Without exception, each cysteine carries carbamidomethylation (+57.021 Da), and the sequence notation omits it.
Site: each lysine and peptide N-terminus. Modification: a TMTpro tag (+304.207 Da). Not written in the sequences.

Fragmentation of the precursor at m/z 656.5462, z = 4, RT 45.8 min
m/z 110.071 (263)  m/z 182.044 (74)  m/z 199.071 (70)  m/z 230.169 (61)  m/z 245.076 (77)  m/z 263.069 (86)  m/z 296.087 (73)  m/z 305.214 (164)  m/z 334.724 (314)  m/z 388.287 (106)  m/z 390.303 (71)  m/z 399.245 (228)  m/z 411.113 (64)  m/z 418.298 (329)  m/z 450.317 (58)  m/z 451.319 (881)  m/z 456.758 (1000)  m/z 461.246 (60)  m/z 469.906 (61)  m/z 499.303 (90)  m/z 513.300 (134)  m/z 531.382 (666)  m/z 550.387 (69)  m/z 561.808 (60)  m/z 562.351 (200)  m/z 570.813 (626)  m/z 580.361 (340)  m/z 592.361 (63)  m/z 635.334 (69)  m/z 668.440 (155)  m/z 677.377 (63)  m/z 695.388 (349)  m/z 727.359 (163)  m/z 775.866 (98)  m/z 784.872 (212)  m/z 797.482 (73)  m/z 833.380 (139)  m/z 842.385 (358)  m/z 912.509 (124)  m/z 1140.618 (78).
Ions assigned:
- 451.319: y(1) +K
- 580.361: y(2) +E
- 695.388: y(3) +D
- 418.298: b(1) +L
- 531.382: b(2) +L
- 668.440: b(3) +H
- 334.724: b(3)^2+
- 797.482: b(4) +E
- 399.245: b(4)^2+
- 912.509: b(5) +D
- 456.758: b(5)^2+
- 513.300: b(6)^2+ +L
- 1140.618: b(7) +D
- 570.813: b(7)^2+
- 635.334: b(8)^2+ +E
- 562.351: y(2)-H2O
- 677.377: y(3)-H2O
- 561.808: b(7)-H2O^2+
- 727.359: b(10)-H3PO4^2+
- 784.872: b(11)-H3PO4^2+
- 842.385: b(12)-H3PO4^2+
- 390.303: a(1)
- 245.076: internal-ED
- 263.069: internal-DM[Oxidation]
- 110.071: imm H
- 305.214: whole tag
Sequence: LLHEDLDES[Phospho]DDDM[Oxidation]DEK - 99%
Elemental formula: C93[13C]14H170N21[15N]4O46PS; Monoisotopic mass: 2622.1541 Da; Mass error: +0.6 ppm; Share of listed intensity explained: 87%; Bond coverage: 11 of 15; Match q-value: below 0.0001; From protein: Arf-GAP with SH3 domain, ANK repeat and PH domain-containing protein 2 (ASAP2, O43150); Residues: 693-708; Species: Homo sapiens; Observed mass: 2622.156 Da; Order not fixed by the main ion series: S9-M13

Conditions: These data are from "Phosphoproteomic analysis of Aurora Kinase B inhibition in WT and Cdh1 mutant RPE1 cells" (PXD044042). The biological material was derived from Homo sapiens. Urea lysis, reduction/alkylation, LysC/trypsin digestion, TMT16 labelling, pooling, Fe-NTA phosphopeptide enrichment, StageTip desalting; hrMS2 on Orbitrap Eclipse (flow-through fractionated by basic reverse phase for RTS-SPS-MS3). Sample details: strain: RPE1; material: cells; tmt mix: wild type and Cdh1 mutant, barasertib and untreated. The protease used was trypsin. Acquisition details: instrument Orbitrap Eclipse, fragmentation HCD.